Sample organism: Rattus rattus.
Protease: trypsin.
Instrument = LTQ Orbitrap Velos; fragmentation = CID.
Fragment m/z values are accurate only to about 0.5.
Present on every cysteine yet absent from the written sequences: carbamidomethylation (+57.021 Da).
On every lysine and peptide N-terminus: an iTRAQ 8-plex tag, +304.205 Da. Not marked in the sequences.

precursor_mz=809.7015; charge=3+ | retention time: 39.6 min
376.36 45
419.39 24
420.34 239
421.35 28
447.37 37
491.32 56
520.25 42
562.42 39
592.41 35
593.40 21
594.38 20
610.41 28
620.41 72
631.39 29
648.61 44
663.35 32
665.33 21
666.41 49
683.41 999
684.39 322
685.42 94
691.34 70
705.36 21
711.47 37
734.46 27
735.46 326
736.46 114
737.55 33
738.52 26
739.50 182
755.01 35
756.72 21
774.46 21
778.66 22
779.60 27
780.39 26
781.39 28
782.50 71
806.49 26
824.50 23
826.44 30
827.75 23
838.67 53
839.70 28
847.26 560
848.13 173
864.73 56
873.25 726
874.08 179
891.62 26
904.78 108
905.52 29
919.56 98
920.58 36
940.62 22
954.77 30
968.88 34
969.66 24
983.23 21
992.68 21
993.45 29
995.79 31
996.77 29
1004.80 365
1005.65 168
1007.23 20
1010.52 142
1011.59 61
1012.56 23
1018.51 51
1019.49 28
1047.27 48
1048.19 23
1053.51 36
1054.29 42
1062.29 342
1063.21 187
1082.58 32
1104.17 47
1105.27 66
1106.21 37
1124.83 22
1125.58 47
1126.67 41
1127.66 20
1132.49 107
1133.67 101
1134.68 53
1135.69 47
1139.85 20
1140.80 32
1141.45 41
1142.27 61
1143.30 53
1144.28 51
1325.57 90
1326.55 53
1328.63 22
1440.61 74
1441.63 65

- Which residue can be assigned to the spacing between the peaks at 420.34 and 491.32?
  The gap amounts to 70.98; the matching residue is alanine (A) at residue mass 71.04.

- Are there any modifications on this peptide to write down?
  No modification to report.

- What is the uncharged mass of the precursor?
  Take the m/z, subtract 1.00728, multiply what remains by 3, and you get 2426.083 Da.

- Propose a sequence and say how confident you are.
  DAEDAIYGRNGYDYGQCR [99%]

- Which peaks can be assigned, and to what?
  420.34 = b1 | 421.35 = b1 13C | 491.32 = b2 | 520.25 = y4 | 592.41 = a3 | 620.41 = b3 | 683.41 = y5 | 684.39 = y5 13C | 735.46 = b4 | 736.46 = b4 13C | 755.01 = y12^2+ | 781.39 = y6-NH3 | 806.49 = b5 | 847.26 = y14^2+ | 873.25 = b13^2+ | 904.78 = y15^2+ | 919.56 = b6 | 920.58 = b6 13C | 1004.80 = y17^2+ | 1018.51 = y8 | 1019.49 = y8 13C | 1082.58 = b7 | 1132.49 = y9